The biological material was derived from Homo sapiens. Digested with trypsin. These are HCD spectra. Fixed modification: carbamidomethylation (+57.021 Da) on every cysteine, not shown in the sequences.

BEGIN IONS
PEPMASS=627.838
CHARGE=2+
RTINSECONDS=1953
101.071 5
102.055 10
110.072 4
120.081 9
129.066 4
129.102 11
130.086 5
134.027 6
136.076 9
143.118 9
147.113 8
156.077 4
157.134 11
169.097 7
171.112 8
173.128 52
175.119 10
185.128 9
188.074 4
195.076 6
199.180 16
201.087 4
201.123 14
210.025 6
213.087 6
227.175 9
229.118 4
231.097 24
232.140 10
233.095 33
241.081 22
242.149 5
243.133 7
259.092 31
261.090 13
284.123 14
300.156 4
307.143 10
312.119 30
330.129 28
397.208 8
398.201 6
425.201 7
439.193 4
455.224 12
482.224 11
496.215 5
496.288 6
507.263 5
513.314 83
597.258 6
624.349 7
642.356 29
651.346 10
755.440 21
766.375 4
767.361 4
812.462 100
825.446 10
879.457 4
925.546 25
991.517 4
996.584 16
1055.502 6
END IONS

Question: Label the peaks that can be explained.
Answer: a1 at 102.055 | internal LG-CO at 143.118 | internal AL-CO at 157.134 | internal PA at 169.097 | internal LG at 171.112 | y1 at 175.119 | internal AL at 185.128 | internal Q[+0.9840]A at 201.087 | a2 at 231.097 | y2 at 232.140 | b2-H2O at 241.081 | internal ALG at 242.149 | internal LE at 243.133 | b2 at 259.092 | internal GLE at 300.156 | b3-H2O at 312.119 | b3 at 330.129 | internal GLEP at 397.208 | b4-H2O at 425.201 | b5-H2O at 482.224 | y5-NH3 at 496.288 | y5 at 513.314 | y6-H2O at 624.349 | y6 at 642.356 | y7 at 755.440 | y8 at 812.462 | y9 at 925.546 | y10 at 996.584

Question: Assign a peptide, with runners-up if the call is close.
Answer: EQ[+0.9840]ALGLEPALGR
Reliability: 0.99
Close rivals: none in contention

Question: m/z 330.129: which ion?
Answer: m/z 330.129 is identified as b3, representing the first 3 residues (EQA), charge 1+.